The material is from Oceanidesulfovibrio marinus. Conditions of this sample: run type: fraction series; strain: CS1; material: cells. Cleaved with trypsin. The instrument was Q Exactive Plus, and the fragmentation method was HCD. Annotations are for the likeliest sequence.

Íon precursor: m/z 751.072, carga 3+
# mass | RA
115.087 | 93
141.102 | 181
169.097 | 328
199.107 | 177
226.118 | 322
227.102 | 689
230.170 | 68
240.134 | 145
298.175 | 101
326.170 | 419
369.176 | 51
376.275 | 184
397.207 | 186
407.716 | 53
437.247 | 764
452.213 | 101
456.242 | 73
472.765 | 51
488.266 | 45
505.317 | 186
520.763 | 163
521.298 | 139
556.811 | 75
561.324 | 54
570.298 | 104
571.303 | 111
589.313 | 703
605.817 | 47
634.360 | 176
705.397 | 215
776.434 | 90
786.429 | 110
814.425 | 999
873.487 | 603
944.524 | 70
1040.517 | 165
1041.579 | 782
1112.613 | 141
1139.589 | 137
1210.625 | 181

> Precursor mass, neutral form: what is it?
The calculation (m/z − 1.00728) × 3 returns 2250.194 Da.

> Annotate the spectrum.
b6 = 814.43; y8 = 1041.58; y6^2+ = 437.25; b4 = 589.31; int(PE) = 227.10; y6 = 873.49; int(PEV) = 326.17; int(AP) = 169.10; int(PQ) = 226.12; y4 = 705.40; y2 = 505.32; int(PEVA) = 397.21; y1 = 376.28; int(AP-CO) = 141.10; b10 = 1210.63; int(TP) = 199.11; y3 = 634.36; b8 = 1040.52; int(APA) = 240.13; y9 = 1112.61; y8^2+ = 521.30; b9 = 1139.59; b4-H2O = 571.30; a6 = 786.43; int(PQPE) = 452.21; y5 = 776.43; y9^2+ = 556.81; y7 = 944.52; intact tag = 230.17; int(PAAE) = 369.18; y7^2+ = 472.77; b3 = 488.27

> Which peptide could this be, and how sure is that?
[TMT6plex]-GNSTPQPEVAPAPAAEEK[TMT6plex]
ID confidence: 0.99

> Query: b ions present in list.
b3, b4, b6, b8, b9 and b10.

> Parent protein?
Response regulator (DQK91_00740, A0A6P1ZPL4), residues 123 to 140.